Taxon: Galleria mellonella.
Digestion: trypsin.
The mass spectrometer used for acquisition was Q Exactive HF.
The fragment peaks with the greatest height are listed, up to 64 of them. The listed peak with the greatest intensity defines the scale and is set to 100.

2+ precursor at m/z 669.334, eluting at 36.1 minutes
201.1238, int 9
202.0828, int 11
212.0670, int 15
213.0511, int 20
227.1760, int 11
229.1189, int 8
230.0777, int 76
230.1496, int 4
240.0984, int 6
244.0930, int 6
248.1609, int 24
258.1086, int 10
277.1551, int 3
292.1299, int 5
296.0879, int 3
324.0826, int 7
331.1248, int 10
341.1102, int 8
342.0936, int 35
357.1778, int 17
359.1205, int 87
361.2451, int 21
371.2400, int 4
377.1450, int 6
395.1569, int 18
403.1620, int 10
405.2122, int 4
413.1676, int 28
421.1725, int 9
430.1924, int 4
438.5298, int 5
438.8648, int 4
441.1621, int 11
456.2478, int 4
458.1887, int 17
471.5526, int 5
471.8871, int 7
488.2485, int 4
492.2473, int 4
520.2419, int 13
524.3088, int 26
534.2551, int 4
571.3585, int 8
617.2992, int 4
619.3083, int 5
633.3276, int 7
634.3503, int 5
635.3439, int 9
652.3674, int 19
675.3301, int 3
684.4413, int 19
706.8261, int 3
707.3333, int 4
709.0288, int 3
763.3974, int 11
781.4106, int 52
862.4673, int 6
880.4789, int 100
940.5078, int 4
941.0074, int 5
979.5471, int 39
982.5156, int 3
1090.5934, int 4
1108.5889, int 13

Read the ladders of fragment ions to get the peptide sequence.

Precursor: m/z 669.334; charge: 2+; neutral mass: 1336.653 Da.

In the y series, reading runs from the C-terminus and begins at water plus a proton (19.018):
y2 248.1609: +229.1431 = a gap, perhaps K + T
y3 361.2451: +113.0842 = L/I
y4 524.3088: +163.0637 = Y
y5 652.3674: +128.0586 = Q
y6 781.4106: +129.0432 = E
y7 880.4789: +99.0683 = V
y8 979.5471: +99.0682 = V
y9 1108.5889: +129.0418 = E
Whole peptide (MH+) minus the last y ion: 229.07 = a gap, perhaps D + N

b series, read from the N-terminus, starting from a proton (1.007):
b2 230.0777: +229.0704 = a gap, perhaps D + N
b3 359.1205: +129.0428 = E
b4 458.1887: +99.0682 = V

Result: <gap 229.0704>EVVEQYL<gap 229.1431>, incomplete where a mass is shown. Each L may be isoleucine.

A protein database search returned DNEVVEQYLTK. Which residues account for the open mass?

229.0704 Da is DN, whose residues add up to 229.070.
229.1431 Da is TK, whose residues add up to 229.143.
Calculated mass 1336.651 Da; observed 1336.653 Da.

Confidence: confident, 99%
Labelled peaks:
201.1238 int(EV-CO)
202.0828 a2
212.0670 b2-H2O
213.0511 b2-NH3
229.1189 int(EV)
230.0777 b2
230.1496 y2-H2O
240.0984 int(EQ-H2O)
244.0930 int(NE)
248.1609 y2
258.1086 int(EQ)
277.1551 int(YL)
292.1299 int(QY)
331.1248 a3
341.1102 b3-H2O
342.0936 b3-NH3
357.1778 int(VEQ)
359.1205 b3
361.2451 y3
403.1620 int(EQY-H2O)
405.2122 int(QYL)
421.1725 int(EQY)
430.1924 a4
441.1621 b4-NH3
456.2478 int(VVEQ)
458.1887 b4
520.2419 int(VEQY)
524.3088 y4
534.2551 int(EQYL)
634.3503 y5-H2O
635.3439 y5-NH3
652.3674 y5
763.3974 y6-H2O
781.4106 y6
862.4673 y7-H2O
880.4789 y7
979.5471 y8
1108.5889 y9